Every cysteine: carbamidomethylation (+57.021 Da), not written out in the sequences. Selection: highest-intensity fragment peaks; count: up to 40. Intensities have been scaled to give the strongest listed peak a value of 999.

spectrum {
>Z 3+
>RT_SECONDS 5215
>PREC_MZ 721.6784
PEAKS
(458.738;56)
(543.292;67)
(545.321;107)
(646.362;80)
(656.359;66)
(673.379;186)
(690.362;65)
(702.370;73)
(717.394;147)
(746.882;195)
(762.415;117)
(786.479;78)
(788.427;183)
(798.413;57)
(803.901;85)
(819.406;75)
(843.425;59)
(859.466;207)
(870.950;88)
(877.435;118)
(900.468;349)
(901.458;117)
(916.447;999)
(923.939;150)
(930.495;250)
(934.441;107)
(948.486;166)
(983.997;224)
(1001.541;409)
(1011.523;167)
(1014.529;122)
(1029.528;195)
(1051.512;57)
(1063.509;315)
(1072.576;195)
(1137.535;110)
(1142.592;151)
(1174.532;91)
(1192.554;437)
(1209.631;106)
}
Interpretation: GGGQQENPADHAAAAAAELTQR
Certainty: 0.90
Modified residues: none
Elemental formula: C87H139N31O34
Precursor mass error: +1.5 ppm
Bonds covered: 9 of 21
Precursor neutral mass: 2162.013 Da
Residues the ladder does not order: G1-E6, P8-D10, A17-R22
Assignments:
717.394	y6
746.882	y15^2
788.427	y7
803.901	y16^2
859.466	y8
923.939	y18-17^2
930.495	y9
1001.541	y10
1072.576	y11
1209.631	y12

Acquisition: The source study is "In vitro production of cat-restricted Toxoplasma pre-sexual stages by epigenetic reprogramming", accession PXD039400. The study's record names Homo sapiens and Toxoplasma gondii RH. Sample conditions: strain: RH AP2XII-1 mAID / AP2XI-2 mAID; material: infected human foreskin fibroblast cells; genotype: AP2XII-1 and AP2XI-2 conditional double knockdown (auxin-inducible degron); treatment: indole-3-acetic acid (AP2 depletion); time: 48 h; medium: DMEM with 10% fetal bovine serum. Digested with trypsin. Measured on Q Exactive HF.